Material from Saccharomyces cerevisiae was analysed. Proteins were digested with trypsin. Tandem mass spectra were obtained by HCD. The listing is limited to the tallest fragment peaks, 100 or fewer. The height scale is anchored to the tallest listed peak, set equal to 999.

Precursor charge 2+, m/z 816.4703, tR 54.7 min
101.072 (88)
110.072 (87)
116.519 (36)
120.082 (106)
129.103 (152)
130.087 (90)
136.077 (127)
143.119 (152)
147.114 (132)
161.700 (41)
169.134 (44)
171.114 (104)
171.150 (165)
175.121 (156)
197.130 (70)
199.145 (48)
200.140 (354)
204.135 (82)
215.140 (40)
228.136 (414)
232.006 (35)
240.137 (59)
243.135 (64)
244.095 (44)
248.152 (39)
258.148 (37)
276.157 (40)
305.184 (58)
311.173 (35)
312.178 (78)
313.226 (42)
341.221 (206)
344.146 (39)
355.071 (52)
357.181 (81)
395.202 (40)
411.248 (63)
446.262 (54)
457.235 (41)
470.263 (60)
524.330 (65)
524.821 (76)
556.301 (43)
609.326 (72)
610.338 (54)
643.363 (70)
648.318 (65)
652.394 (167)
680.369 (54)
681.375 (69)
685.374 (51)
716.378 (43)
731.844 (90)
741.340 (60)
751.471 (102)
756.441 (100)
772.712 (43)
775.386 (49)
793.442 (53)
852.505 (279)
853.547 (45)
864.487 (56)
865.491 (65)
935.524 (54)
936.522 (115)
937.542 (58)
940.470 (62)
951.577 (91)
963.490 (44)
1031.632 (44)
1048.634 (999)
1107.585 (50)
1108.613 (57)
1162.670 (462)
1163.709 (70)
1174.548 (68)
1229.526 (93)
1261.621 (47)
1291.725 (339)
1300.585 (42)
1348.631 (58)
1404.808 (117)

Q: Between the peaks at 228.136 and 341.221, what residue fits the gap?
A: Here the gap is 113.085, a match for leucine or isoleucine (L/I) with its residue mass of 113.084.

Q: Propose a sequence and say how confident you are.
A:
* NLLENPVTVQLVHR (confidence 99%)

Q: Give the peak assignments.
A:
- imm(Q), 101.072
- imm(H), 110.072
- int. PV-CO, 169.134
- y1, 175.121
- int. PV, 197.130
- a2, 200.140
- int. LE-CO, 215.140
- b2, 228.136
- int. LE, 243.135
- int. EN, 244.095
- int. NPV, 311.173
- y2, 312.178
- a3, 313.226
- b3, 341.221
- int. LEN, 357.181
- y3, 411.248
- b4, 470.263
- y4, 524.330
- y9^2+, 524.821
- y5, 652.394
- b6, 681.375
- y6, 751.471
- y7, 852.505
- y8, 951.577
- y9, 1048.634
- b10, 1108.613
- y10, 1162.670
- y11, 1291.725
- y12, 1404.808